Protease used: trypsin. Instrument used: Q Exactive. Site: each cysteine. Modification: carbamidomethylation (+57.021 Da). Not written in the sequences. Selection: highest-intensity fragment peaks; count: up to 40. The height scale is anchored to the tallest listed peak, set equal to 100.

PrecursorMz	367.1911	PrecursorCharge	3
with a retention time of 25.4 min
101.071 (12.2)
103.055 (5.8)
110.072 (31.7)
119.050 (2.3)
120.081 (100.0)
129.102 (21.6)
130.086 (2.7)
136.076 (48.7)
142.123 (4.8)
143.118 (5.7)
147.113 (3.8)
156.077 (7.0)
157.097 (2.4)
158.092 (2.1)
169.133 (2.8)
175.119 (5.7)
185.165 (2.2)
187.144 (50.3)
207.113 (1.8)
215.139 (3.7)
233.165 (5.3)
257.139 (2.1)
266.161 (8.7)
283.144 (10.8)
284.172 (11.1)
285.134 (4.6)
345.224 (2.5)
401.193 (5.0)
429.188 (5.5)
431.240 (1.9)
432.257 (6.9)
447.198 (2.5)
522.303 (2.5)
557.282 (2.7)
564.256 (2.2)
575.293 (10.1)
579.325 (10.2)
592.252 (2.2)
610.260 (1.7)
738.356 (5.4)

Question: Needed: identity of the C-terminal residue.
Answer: Lysine [K].

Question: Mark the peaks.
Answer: y1 +K (147.113), y2 +H (284.172), y3 +F (431.240), y5 +GS (575.293), y6 +Y (738.356), b2 +TL (215.139), y1-H2O (129.102), y1-NH3 (130.086), y2-H2O (266.161), y5-H2O (557.282), a2 (187.144), internal FH-CO (257.139), internal FH (285.134), internal GSFH (429.188), immonium H (110.072), immonium F (120.081), immonium Y (136.076)

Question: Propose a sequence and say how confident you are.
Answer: TLFYGSFHK - 99%